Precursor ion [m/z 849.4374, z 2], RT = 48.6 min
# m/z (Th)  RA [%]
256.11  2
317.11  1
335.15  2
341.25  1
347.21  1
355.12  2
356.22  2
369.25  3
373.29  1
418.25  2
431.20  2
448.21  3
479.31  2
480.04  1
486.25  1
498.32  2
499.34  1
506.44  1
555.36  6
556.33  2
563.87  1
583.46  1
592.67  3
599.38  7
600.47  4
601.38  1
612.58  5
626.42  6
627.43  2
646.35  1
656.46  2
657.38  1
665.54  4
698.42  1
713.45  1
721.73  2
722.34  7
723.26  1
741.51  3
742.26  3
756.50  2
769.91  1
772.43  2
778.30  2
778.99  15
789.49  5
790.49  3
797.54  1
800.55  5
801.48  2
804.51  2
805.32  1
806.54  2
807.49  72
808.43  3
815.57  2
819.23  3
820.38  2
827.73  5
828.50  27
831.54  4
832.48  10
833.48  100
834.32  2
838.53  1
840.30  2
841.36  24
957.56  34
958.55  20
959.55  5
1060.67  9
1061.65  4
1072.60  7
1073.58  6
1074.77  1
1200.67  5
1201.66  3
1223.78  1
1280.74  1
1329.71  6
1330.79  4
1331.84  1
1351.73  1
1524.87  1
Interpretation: [+43.0058]-VLIEQDPAYAHATAR, probability 0.85 or other, probability 0.15
PTMs: carbamylation on the N-terminus | Molecular formula: C74H116N22O24 | Calculated mass: 1696.8533 Da | Precursor mass error: +4.1 ppm | Bonds covered: 8 of 14 | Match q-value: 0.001 | Organism: Acidithiobacillus caldus | Residues the ladder does not order: V1-I3, Q5-D6, Y9-A10, T13-R15
Ions assigned: 957.56 (y9), 841.36 (precursor-NH3²⁺), 958.55 (y9 M+1), 1329.71 (y12), 555.36 (y5), 1200.67 (y11), 789.49 (y7), 1330.79 (y12 M+1), 665.54 (y12²⁺), 1201.66 (y11 M+1), 369.25 (b3), 790.49 (y7 M+1), 741.51 (b6), 772.43 (y7-NH3), 418.25 (y4), 479.31 (y9²⁺), 498.32 (b4), 556.33 (y5 M+1), 1351.73 (b12), 1280.74 (b11), 838.53 (b7)

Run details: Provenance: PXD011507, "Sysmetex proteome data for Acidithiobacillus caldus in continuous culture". The sample derives from Acidithiobacillus caldus. The proteins were cleaved with trypsin. Instrument: LTQ Orbitrap Elite (fragmentation by CID). MS2 resolution: low (0.5 m/z tolerance).